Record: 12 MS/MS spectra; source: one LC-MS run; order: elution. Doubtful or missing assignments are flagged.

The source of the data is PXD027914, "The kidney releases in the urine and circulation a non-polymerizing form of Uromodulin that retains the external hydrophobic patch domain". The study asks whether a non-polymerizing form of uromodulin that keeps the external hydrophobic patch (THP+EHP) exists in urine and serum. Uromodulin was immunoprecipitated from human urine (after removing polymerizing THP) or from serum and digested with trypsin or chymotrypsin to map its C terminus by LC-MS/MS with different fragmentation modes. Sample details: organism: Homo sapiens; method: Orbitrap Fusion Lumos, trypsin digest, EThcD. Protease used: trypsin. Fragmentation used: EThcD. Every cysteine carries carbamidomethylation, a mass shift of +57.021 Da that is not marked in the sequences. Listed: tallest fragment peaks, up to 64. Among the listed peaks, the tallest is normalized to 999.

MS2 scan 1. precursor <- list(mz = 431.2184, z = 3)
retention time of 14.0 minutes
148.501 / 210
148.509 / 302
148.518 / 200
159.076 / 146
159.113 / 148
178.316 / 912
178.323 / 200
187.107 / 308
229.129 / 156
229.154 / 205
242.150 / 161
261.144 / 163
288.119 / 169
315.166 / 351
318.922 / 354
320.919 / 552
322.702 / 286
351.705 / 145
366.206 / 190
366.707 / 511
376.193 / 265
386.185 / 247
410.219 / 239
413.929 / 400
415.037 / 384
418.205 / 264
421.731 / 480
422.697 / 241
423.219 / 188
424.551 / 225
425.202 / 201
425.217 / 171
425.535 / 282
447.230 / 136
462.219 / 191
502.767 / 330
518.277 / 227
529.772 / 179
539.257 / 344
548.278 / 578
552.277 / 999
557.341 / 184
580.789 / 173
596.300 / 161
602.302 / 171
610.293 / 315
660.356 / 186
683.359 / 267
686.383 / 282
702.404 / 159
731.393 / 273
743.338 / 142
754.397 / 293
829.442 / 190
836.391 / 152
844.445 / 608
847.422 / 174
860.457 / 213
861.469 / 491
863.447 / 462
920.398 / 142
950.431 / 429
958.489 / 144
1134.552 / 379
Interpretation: TGEPHAEPNALR (confident, 99%)
Neutral mass: 1290.633 Da; Order not fixed by the main ion series: T1-G2, P4-H5, E7-P8, A10-L11
Matched peaks:
- c9, 950.431
- c11, 1134.552
- c5, 539.257
- y9++, 502.767
- c6, 610.293
- z7, 754.397
- z6, 683.359
- precursor-H2O+++, 425.217
- b3, 288.119
- c8, 836.391
- b2, 159.076

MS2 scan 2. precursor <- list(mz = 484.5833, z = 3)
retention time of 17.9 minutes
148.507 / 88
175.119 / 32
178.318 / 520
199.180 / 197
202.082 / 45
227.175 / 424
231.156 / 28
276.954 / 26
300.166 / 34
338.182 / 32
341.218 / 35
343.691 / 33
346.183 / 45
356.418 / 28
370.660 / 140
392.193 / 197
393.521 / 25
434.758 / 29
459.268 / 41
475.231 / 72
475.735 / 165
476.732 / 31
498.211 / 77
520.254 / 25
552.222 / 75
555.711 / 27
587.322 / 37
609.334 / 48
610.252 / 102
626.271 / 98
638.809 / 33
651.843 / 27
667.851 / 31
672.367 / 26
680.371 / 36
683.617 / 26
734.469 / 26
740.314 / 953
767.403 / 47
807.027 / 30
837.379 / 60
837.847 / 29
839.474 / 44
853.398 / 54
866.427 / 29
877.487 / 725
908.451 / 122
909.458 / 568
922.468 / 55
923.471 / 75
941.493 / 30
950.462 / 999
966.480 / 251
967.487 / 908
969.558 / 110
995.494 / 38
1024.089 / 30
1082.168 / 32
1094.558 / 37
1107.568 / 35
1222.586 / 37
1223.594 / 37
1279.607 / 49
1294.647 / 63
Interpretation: RGDLQAAEHVAER (fairly confident, 90%)
Neutral mass: 1450.728 Da; Order not fixed by the main ion series: A6-H9, A11-E12
Matched peaks:
- c12, 1294.647
- z12, 1279.607
- c3, 346.183
- c4, 459.268
- c9, 995.494
- c10, 1094.558
- z11+H, 1223.594
- z11, 1222.586
- c5, 587.322
- z10, 1107.568
- y1, 175.119
- z8, 866.427
- c2, 231.156
Further peaks fit a co-eluting peptide: LINQCYR, 2+, precursor 483.75. Ions: b2 227.175, y2 338.182, b3 341.218, y3 498.211, y4 626.271, y5 740.314, y6 853.398

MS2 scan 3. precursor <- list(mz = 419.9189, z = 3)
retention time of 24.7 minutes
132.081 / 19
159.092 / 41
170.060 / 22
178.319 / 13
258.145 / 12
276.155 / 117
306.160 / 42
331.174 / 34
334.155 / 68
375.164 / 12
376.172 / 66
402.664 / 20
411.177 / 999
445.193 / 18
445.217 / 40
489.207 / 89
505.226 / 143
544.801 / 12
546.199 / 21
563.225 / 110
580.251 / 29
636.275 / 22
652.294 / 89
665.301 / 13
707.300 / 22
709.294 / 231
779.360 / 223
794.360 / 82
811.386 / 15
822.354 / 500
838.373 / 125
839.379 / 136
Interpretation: GLKVEVLDEKK (tentative, 60%); something unlisted (tentative, 40%)
Neutral mass: 1256.735 Da
Matched peaks: -

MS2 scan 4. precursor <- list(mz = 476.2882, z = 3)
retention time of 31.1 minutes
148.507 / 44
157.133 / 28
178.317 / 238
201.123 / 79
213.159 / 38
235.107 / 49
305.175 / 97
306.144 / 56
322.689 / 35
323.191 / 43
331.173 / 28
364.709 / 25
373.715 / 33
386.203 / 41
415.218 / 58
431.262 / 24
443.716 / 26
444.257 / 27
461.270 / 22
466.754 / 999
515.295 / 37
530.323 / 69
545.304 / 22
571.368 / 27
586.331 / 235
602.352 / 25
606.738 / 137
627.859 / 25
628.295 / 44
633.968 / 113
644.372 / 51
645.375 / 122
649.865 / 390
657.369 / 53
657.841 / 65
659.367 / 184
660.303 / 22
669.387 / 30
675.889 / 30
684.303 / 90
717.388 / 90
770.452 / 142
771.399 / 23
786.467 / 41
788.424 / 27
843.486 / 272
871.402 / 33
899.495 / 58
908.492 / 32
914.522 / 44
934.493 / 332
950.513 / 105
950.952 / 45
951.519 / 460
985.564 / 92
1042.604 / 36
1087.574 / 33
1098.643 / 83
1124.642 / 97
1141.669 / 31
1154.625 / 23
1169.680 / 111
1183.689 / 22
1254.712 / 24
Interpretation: RAAALAAEITGVRK (fairly confident, 90%)
Neutral mass: 1425.843 Da; Order not fixed by the main ion series: A3-A6, E8-T10, R13-K14
Matched peaks:
- b10-NH3, 951.519
- b12, 1124.642
- c10, 985.564
- z7, 786.467
- c11, 1042.604
- c12, 1141.669
- c6, 571.368
- z13++, 627.859
- z13, 1254.712
- z12, 1183.689

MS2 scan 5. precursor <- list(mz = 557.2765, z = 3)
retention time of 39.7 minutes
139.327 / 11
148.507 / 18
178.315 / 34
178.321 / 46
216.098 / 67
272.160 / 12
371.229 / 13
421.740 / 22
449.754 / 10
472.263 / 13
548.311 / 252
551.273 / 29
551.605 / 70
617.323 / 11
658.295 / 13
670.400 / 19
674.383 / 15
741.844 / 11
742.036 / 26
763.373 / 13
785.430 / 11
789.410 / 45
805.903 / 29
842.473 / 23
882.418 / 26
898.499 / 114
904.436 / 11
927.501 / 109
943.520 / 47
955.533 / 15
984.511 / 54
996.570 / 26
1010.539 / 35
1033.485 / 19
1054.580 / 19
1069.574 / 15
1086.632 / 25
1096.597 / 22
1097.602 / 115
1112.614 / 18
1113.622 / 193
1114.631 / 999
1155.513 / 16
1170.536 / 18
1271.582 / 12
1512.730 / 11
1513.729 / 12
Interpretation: QLLGSASDDEHTQLR (fairly confident, 90%)
Neutral mass: 1668.808 Da; Order not fixed by the main ion series: G4-S5, A6-S7, Q13-L14
Matched peaks:
- precursor-NH3+++, 551.605
- c8, 789.410
- precursor-H2O+++, 551.273
- z7, 882.418
- c10, 1033.485
- c11, 1170.536
- z10, 1155.513
- c7, 674.383
- z14++, 763.373
- y12++, 658.295
- c12, 1271.582
- c14 isotope, 1513.729
- c9, 904.436
- c14, 1512.730

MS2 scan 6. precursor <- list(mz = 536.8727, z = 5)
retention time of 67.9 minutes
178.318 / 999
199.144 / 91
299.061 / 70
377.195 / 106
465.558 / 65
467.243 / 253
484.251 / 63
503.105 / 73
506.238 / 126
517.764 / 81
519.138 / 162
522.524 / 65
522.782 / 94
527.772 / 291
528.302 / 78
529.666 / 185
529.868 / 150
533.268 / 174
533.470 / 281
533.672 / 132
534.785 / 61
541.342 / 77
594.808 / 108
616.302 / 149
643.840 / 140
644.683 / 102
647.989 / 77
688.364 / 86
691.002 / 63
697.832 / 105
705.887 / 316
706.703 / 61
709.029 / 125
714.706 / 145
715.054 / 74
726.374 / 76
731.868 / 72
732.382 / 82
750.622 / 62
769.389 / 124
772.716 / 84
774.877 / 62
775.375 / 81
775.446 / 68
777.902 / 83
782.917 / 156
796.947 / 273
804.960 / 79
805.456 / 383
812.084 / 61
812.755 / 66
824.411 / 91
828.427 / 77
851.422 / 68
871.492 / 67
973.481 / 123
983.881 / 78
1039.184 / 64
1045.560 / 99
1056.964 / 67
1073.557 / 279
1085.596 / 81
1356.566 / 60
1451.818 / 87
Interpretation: ACKEEGIKTVAVYSTADTELMHVK (fairly confident, 90%)
Neutral mass: 2679.327 Da; Order not fixed by the main ion series: A1-K3, G6-K8, A11-V12, S14-T18, L20-K24
Matched peaks:
- precursor-NH3^5, 533.470
- c8++, 467.243
- precursor-H2O^5, 533.268
- y11++, 616.302
- b12++, 643.840
- precursor-NH3^5 isotope, 533.672
- c4, 506.238
- c3, 377.195
- y12++, 697.832
- z15++, 824.411
- y19+++, 688.364
- z14++ isotope, 775.375
- c9++, 517.764
- c18+++, 647.989
- y12+++, 465.558
- c19+++, 691.002
- z14++, 774.877

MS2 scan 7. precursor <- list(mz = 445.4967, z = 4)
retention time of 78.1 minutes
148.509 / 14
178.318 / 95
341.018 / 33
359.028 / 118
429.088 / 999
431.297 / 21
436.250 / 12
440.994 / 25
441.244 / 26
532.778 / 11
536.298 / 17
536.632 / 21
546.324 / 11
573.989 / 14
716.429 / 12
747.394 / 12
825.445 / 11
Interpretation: ATLKDLGDAIDYTVRK (fairly confident, 90%)
Neutral mass: 1777.958 Da; Order not fixed by the main ion series: A1-T2, L6-G7, D8-R15
Matched peaks:
- precursor-NH3++++, 441.244
- precursor-H2O++++, 440.994
- c4, 431.297
- y14+++ isotope, 536.632
- y14+++, 536.298
- c7, 716.429
- y13++, 747.394
- z9++, 532.778
- c15++, 825.445
- c5, 546.324

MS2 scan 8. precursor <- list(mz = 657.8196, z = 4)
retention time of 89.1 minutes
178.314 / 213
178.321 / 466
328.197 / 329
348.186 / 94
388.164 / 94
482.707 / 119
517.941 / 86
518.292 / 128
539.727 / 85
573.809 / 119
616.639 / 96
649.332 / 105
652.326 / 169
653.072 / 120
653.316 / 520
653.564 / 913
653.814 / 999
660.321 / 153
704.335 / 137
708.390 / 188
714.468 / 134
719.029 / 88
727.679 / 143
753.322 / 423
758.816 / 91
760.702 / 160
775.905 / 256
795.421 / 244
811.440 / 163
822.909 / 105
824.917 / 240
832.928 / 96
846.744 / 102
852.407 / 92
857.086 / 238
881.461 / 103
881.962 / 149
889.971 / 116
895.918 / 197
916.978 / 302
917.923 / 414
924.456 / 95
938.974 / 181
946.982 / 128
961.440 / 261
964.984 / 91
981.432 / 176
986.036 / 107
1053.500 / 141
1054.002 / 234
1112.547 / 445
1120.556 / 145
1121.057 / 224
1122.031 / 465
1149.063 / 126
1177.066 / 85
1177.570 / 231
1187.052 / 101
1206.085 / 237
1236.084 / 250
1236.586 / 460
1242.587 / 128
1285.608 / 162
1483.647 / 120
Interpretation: QMDSPYEINPAGYTIHSAIHEVR (confident, 99%)
Neutral mass: 2627.249 Da; Order not fixed by the main ion series: D3-E7, P10-Y13, T14-H16, A18-I19, E21-V22
Matched peaks:
- precursor-NH3++++ isotope, 653.814
- precursor-NH3++++, 653.564
- precursor-H2O++++, 653.316
- c20++, 1122.031
- c22++ isotope, 1236.586
- c16++, 917.923
- c17++, 961.440
- y14++, 775.905
- c22++, 1236.084
- z7, 795.421
- z15++, 824.917
- c19++ isotope, 1054.002
- z21++ isotope, 1177.570
- z6, 708.390
- c8, 981.432
- y7, 811.440
- z16++ isotope, 881.962
- c19++, 1053.500
- z22++, 1242.587
- c13, 1483.647
- z10++, 573.809
- z16++, 881.461
- y15++, 832.928
- z21++, 1177.066

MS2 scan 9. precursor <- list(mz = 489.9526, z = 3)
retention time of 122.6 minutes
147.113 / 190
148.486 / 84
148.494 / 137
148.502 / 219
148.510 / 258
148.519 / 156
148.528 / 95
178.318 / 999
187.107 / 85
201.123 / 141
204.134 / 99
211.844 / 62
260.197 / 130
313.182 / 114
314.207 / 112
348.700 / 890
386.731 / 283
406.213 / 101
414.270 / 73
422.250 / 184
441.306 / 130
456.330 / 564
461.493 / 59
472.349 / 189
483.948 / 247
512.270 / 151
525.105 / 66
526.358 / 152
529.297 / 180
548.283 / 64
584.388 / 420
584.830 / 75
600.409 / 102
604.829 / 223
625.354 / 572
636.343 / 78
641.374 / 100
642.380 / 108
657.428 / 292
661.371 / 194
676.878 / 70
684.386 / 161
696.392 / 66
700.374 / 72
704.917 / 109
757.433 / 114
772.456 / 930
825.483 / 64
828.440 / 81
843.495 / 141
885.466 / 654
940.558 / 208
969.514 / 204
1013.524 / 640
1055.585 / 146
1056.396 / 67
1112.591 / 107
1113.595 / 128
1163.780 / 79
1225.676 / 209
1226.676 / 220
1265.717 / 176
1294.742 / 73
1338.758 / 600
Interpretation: VSLPDLADGQVLLK (confident, 99%)
Neutral mass: 1466.836 Da; Order not fixed by the main ion series: none
Matched peaks:
- y7, 772.456
- c9, 885.466
- c10, 1013.524
- c13, 1338.758
- b6, 625.354
- z4, 456.330
- z5, 584.388
- y6, 657.428
- y7++, 386.731
- precursor-H2O+++, 483.948
- c12 isotope, 1226.676
- c12, 1225.676
- z9, 940.558
- y1, 147.113
- y4, 472.349
- y8++, 422.250
- c5, 529.297
- z12, 1265.717
- b5, 512.270
- z10, 1055.585
- int(SL), 201.123
- y8, 843.495
- y2, 260.197
- c11 isotope, 1113.595
- c6, 642.380
- c11, 1112.591
- y5, 600.409
- y12++, 641.374
- c2, 204.134
- b2, 187.107
- c8, 828.440
- y11++, 584.830
- c4, 414.270
- z13++, 676.878
- b7, 696.392
- y8-H2O, 825.483

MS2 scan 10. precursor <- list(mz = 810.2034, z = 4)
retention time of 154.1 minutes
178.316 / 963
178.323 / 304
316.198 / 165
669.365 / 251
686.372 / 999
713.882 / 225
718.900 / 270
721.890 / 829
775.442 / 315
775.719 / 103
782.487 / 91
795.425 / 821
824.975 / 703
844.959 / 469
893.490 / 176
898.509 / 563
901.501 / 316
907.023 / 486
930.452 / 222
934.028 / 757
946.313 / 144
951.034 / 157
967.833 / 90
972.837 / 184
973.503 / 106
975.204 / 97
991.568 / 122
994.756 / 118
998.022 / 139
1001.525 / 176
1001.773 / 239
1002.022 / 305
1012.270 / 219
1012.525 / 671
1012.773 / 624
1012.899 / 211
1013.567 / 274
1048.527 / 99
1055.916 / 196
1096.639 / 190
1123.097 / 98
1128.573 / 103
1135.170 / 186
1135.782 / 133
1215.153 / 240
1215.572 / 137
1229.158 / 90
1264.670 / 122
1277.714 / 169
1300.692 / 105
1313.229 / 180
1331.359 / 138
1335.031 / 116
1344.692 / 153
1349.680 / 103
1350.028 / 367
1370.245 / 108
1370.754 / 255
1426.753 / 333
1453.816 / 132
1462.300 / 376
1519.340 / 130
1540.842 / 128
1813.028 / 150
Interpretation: GQLKPVAANVDMIVIVFAPLPEPHANLIDR (confident, 99%)
Neutral mass: 3236.784 Da; Order not fixed by the main ion series: G1-Q2, K4-A7, N9-I13, P19-P21, E22-H24, L27-D29
Matched peaks:
- y12++, 686.372
- y13++, 721.890
- y14++, 795.425
- b18++, 934.028
- b16++, 824.975
- b17++, 898.509
- c17++, 907.023
- y15++, 844.959
- z27++, 1462.300
- z13, 1426.753
- y16++, 901.501
- b15++, 775.442
- b14++, 718.900
- c26++ isotope, 1370.754
- b13++, 669.365
- z13++, 713.882
- z28+++, 1012.899
- c25++, 1313.229
- z16++, 893.490
- c24++, 1277.714
- c3, 316.198
- y17++, 951.034
- c17, 1813.028
- c14, 1453.816
- c29++, 1540.842
- z23++, 1264.670
- c26++, 1370.245
- z9, 1048.527
- z27+++, 975.204
- c8, 782.487
- z22++, 1229.158

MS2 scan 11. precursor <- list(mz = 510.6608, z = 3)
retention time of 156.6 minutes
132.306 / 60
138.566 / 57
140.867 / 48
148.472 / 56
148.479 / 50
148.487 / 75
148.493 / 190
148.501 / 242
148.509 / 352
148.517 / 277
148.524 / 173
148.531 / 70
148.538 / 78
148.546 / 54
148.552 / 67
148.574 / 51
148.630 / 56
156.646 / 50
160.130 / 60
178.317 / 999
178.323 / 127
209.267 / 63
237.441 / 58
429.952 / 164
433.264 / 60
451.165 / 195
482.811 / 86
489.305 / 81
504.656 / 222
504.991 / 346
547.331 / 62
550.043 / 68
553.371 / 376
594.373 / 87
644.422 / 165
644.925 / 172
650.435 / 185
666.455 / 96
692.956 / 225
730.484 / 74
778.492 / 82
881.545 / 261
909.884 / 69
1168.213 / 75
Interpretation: ELPLILGQLPVLPK (fairly confident, 90%)
Neutral mass: 1528.961 Da; Order not fixed by the main ion series: P3-I5, L6-G7, P10-K14
Matched peaks:
- y5, 553.371
- precursor-H2O+++ isotope, 504.991
- c8, 881.545
- z13++, 692.956
- precursor-H2O+++, 504.656
- z6, 650.435
- y12++ isotope, 644.925
- y12++, 644.422
- y12+++, 429.952
- y6, 666.455
- y9++, 482.811
- z7, 778.492

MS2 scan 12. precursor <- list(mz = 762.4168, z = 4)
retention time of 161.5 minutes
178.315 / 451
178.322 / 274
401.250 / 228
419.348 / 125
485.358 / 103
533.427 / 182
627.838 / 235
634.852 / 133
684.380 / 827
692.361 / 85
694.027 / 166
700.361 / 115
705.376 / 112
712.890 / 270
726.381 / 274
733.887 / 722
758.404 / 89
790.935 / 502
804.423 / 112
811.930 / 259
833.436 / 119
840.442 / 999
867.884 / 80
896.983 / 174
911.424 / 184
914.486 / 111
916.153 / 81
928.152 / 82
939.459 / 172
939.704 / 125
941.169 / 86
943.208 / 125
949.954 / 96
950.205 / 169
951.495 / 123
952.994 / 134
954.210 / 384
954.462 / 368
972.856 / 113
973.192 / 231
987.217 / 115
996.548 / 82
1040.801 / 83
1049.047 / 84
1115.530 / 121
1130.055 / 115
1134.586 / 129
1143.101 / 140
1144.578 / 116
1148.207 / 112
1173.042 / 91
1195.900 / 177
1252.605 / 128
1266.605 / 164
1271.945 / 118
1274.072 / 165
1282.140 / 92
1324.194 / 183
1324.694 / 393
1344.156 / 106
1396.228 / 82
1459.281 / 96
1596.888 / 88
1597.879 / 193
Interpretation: NLGVRPMEMLLLGVGGCSNFDVVSILKK (fairly confident, 90%)
Neutral mass: 3045.638 Da; Order not fixed by the main ion series: L2-G3, R5-E8, M9-L11, V14-G15, C17-S18, N19-S24, I25-K27
Matched peaks:
- y16++, 840.442
- b12++, 684.380
- y13++, 733.887
- b15++, 790.935
- z24++ isotope, 1324.694
- b13++, 712.890
- y15++, 811.930
- b11++, 627.838
- c27+++, 973.192
- c4, 401.250
- c15, 1597.879
- z24++, 1324.194
- y17++, 896.983
- c18++, 951.495
- z27+++, 972.856
- y12++, 705.376
- c8, 914.486
- z4, 485.358
- c27++, 1459.281
- c24++, 1282.140
- c15-H, 1596.888
- z25+++, 916.153